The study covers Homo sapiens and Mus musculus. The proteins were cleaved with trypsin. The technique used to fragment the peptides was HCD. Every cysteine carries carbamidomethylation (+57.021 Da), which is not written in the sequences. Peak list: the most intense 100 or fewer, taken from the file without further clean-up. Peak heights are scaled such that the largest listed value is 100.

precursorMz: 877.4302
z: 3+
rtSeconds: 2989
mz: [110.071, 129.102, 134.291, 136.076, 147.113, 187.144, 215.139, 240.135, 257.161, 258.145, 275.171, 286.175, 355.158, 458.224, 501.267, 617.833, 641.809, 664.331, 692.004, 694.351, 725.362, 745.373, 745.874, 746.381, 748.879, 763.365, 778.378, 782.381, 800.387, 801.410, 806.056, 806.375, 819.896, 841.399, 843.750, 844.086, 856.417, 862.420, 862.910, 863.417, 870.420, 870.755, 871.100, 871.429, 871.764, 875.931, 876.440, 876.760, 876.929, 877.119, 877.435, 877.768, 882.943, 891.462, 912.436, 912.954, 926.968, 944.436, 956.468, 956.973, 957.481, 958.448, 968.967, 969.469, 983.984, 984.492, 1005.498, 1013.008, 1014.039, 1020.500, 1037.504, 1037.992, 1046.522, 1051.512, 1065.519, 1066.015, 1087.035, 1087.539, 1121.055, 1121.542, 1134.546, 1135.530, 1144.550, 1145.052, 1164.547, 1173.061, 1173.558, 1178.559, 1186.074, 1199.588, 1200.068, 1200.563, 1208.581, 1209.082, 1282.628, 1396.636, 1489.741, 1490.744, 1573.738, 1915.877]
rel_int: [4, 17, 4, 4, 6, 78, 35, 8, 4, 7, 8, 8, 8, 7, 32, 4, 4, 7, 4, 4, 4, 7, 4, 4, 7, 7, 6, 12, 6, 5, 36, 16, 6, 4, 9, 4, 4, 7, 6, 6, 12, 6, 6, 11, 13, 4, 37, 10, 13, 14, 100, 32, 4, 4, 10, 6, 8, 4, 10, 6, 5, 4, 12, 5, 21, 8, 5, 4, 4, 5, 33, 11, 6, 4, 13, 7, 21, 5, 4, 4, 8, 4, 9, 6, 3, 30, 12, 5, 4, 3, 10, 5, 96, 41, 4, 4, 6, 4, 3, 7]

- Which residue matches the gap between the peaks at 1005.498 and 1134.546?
  The spacing comes out at 129.048. That corresponds to glutamate (E), residue mass 129.043.

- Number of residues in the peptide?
  It has 23 residues.

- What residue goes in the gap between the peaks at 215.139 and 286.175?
  That is a gap of 71.036, so it matches alanine (A) (residue mass 71.037).

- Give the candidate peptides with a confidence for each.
  TLAGDVHIVRGDFDENLNYPEQK
Probability: 99%
Next best: none

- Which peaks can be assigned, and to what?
  110.071 → imm. H
129.102 → y_1-H2O
136.076 → imm. Y
147.113 → y_1
187.144 → a_2
215.139 → b_2
257.161 → y_2-H2O
258.145 → y_2-NH3
275.171 → y_2
286.175 → b_3
458.224 → b_5
501.267 → y_4
617.833 → b_12(2+)
664.331 → y_5
694.351 → b_7
748.879 → b_14(2+)
778.378 → y_6
782.381 → y_20(3+)
806.056 → y_21(3+)
843.750 → y_22(3+)
844.086 → y_22(3+) 13C
862.910 → y_14(2+)
863.417 → y_14(2+) 13C
870.420 → b_16(2+)
877.435 → precursor(3+)
877.768 → precursor(3+) 13C
891.462 → y_7
912.436 → y_15(2+)
926.968 → b_17(2+)
968.967 → y_16(2+)
969.469 → y_16(2+) 13C
983.984 → b_18(2+)
984.492 → b_18(2+) 13C
1005.498 → y_8
1037.504 → y_17(2+)
1065.519 → b_19(2+)
1066.015 → b_19(2+) 13C
1087.035 → y_18(2+)
1087.539 → y_18(2+) 13C
1134.546 → y_9
1135.530 → y_19-H2O(2+)
1144.550 → y_19(2+)
1145.052 → y_19(2+) 13C
1164.547 → y_20-NH3(2+)
1173.061 → y_20(2+)
1173.558 → y_20(2+) 13C
1178.559 → b_21(2+)
1199.588 → y_21-H2O(2+)
1200.068 → y_21-NH3(2+)
1200.563 → y_21-NH3(2+) 13C
1208.581 → y_21(2+)
1209.082 → y_21(2+) 13C
1396.636 → y_11